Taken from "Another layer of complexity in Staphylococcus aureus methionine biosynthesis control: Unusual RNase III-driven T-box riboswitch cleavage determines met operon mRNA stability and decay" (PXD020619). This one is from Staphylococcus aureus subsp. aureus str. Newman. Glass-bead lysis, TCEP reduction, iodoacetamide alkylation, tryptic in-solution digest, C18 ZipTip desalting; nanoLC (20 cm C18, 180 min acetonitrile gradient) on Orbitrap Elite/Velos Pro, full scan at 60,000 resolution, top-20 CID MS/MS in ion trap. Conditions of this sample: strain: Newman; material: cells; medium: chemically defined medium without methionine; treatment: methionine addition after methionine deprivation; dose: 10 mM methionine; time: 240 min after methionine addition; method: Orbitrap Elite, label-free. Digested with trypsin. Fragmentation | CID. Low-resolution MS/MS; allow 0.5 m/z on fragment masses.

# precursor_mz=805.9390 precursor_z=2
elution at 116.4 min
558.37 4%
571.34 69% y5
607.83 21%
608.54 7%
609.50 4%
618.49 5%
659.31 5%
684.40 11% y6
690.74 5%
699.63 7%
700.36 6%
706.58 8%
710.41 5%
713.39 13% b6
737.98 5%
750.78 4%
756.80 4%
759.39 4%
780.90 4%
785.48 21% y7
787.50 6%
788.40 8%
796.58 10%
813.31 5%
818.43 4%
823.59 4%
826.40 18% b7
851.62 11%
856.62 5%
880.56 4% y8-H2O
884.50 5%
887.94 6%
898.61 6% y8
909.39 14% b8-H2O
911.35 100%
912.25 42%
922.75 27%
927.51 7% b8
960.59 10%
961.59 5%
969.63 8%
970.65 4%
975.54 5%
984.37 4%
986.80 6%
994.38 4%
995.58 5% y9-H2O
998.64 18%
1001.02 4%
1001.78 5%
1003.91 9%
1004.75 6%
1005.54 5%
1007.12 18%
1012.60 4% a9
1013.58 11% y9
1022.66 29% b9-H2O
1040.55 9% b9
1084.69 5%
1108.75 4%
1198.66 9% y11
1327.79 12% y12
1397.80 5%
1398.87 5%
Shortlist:
  (+57.02)-ILEGQDITLPELGR (prob. 0.75)